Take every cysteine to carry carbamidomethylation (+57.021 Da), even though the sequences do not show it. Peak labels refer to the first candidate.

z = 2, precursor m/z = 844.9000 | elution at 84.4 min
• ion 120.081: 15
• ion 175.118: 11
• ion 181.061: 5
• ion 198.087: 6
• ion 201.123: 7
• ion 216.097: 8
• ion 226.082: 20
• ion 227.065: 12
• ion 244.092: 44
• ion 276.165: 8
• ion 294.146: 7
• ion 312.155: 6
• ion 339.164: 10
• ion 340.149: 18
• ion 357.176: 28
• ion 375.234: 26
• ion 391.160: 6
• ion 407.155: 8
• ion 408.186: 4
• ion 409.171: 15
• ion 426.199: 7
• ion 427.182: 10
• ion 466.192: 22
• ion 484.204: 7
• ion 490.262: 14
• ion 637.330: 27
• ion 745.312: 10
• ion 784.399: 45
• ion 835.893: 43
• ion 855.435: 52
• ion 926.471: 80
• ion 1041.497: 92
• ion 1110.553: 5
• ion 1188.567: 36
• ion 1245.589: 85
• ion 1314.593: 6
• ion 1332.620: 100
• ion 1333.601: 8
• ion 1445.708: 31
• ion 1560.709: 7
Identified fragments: 175.118 [y1]; 276.165 [y2]; 375.234 [y3]; 490.262 [y4]; 637.330 [y5]; 784.399 [y6]; 855.435 [y7]; 926.471 [y8]; 1041.497 [y9]; 1188.567 [y10]; 1245.589 [y11]; 1332.620 [y12]; 1445.708 [y13]; 244.092 [b2]; 357.176 [b3]; 226.082 [b2-H2O]; 227.065 [b2-NH3]; 339.164 [b3-H2O]; 340.149 [b3-NH3]; 426.199 [b4-H2O]; 427.182 [b4-NH3]; 484.204 [b5-NH3]; 745.312 [b7-H2O]; 216.097 [a2]; 835.893 [precursor-H2O++]; 201.123 [internal LS]; 391.160 [internal GFDA]; 407.155 [internal SGFD]; 120.081 [imm F]
Top hit: QDLSGFDAAFFDVTR
P(correct): 99%
PTMs: none
Elemental formula: C76H109N19O25
Monoisotopic mass: 1687.7842 Da
Precursor error: +0.7 ppm
Explained intensity: 90%
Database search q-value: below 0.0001
From protein: Polyketide synthase protein (SMACR_07685, A0A8S8ZY07)
Position in protein: 101-115
Neutral mass: 1687.785 Da
Order not shown by the fragments: Q1-D2

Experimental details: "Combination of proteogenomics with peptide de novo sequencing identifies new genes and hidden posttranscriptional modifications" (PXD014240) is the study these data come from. organism=Sordaria macrospora. Conditions of this sample: strain: R19027 (wild type); genotype: wild type; genome: PRJNA391581; material: mycelium; time: 7 days; medium: BMM liquid medium; method: trypsin digestion, pH 8. enzyme=trypsin.